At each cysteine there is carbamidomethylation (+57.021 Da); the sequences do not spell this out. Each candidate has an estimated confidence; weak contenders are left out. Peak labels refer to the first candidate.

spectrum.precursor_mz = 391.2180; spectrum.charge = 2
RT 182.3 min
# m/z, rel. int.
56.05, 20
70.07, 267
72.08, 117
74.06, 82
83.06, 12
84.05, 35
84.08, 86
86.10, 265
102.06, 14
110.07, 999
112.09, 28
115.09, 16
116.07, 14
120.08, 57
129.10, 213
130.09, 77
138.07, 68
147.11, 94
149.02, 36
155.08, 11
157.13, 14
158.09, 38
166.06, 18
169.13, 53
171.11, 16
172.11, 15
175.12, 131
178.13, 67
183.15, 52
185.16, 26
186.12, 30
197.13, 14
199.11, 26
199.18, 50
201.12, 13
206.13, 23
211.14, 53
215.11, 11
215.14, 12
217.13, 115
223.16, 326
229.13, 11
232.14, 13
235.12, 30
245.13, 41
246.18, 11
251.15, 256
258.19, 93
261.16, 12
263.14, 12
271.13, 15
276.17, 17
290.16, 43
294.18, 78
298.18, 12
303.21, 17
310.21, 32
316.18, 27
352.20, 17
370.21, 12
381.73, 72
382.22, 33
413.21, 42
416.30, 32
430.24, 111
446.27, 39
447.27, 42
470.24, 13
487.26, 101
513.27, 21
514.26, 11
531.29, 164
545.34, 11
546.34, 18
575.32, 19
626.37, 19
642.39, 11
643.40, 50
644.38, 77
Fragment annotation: 110.07 (imm. H), 223.16 (a2), 70.07 (imm. P), 86.10 (imm. L/I), 251.15 (b2), 531.29 (y5), 175.12 (y1), 430.24 (y4), 74.06 (imm. T), 644.38 (y6), 413.21 (y4-17), 158.09 (y1-17), 112.09 (imm. R-17), 199.11 (int(TP)), 513.27 (y5-18), 626.37 (y6-18), 352.20 (b3), 171.11 (int(TP-28)), 197.13 (int(LT-18)), 232.14 (y2), 215.14 (int(LT)), 514.26 (y5-17), 215.11 (y2-17)
Rank 1: HLTPTGR
Estimated confidence: 98%
Modified residues: none
Theoretical neutral mass: 780.4242 Da
Mass error: -3.6 ppm
Intensity explained: 56%
Species: Felis catus
Measured neutral mass: 780.421 Da

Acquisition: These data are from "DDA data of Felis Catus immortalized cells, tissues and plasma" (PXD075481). The sample analysed here came from Felis catus. The sample was digested using trypsin. Instrument used: Q Exactive HF. Fragmentation used: HCD.